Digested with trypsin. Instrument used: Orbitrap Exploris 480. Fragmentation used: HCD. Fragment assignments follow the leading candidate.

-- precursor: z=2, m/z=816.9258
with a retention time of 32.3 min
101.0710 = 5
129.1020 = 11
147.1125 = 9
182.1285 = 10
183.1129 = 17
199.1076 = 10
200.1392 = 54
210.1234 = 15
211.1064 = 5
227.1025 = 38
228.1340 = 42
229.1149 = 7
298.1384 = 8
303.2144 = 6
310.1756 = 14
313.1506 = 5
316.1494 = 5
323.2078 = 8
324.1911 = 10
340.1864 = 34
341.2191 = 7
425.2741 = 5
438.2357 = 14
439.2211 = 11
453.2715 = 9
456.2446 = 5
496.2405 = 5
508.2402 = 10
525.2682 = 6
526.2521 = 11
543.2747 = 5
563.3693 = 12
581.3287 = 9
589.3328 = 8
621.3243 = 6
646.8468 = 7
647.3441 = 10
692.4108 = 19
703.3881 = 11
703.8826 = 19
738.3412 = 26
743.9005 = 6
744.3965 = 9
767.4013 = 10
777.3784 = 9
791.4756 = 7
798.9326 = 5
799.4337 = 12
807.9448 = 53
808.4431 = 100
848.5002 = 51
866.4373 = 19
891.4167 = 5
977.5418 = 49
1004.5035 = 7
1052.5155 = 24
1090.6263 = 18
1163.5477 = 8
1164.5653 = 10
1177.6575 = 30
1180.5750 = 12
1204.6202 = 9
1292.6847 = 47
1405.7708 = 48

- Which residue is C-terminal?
  Lysine (K).

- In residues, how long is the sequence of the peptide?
  14 residues.

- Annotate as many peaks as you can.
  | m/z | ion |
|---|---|
| 147.1125 | y1 |
| 310.1756 | y2 |
| 439.2211 | y3 |
| 496.2405 | y4 |
| 738.3412 | y7 |
| 866.4373 | y8 |
| 1052.5155 | y9 |
| 1180.5750 | y10 |
| 227.1025 | b2 |
| 340.1864 | b3 |
| 453.2715 | b4 |
| 581.3287 | b5 |
| 767.4013 | b6 |
| 129.1020 | y1-H2O |
| 1163.5477 | y10-NH3 |
| 199.1076 | a2 |
| 425.2741 | a4 |
| 101.0710 | immonium Q |

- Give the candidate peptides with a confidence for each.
  * PEILQWKGGQGEYK | very high, 99%

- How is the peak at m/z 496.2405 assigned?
  For m/z 496.2405, the assignment is y4: the last 4 residues (GEYK), charge 1+.

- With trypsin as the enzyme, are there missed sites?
  1, located after K7.